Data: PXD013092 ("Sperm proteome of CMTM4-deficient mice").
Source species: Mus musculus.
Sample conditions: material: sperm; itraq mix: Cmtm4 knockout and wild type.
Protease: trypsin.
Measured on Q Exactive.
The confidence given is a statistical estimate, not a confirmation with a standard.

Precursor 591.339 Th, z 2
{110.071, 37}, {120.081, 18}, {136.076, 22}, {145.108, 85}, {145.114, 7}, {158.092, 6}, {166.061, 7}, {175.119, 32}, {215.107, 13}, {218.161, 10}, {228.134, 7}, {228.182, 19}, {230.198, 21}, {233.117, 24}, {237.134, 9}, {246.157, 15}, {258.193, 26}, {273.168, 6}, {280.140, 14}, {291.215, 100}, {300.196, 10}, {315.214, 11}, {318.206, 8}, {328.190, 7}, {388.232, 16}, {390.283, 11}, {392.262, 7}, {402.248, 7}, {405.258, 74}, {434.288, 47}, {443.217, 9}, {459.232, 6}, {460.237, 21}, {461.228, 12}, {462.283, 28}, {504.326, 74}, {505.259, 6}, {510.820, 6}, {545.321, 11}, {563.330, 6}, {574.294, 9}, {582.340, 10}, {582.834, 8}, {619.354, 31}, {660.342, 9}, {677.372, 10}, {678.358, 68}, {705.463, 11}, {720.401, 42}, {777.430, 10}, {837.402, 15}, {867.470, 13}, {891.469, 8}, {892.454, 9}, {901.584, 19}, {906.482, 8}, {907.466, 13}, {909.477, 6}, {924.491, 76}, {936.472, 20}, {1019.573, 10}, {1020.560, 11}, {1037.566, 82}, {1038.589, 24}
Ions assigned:
imm(F): 120.081
whole tag: 145.108
a1: 230.198
b1: 258.193
y1: 291.215
b2: 315.214
y2-17: 388.232
y2: 405.258
a3: 434.288
b3: 462.283
y3: 504.326
b4-18: 545.321
b4: 563.330
parent-18^2+: 582.340
parent-17^2+: 582.834
y4: 619.354
b5-18: 660.342
b5: 678.358
y5: 720.401
b6: 777.430
y6: 867.470
b7: 891.469
y7-18: 906.482
y7-17: 907.466
y7: 924.491
Potential peptides:
- [+144.1021]-LGFTDVNK[+144.1021], probability 99%
Modifications: an iTRAQ 4-plex tag on the N-terminus and an iTRAQ 4-plex tag on K8 | Theoretical neutral mass: 1180.6696 Da | Source protein: Transmembrane 9 superfamily member 4 (Tm9sf4, Q8BH24) | Protein positions: 170-177 | Taxon: Mus musculus | Residues whose order the peaks leave open: none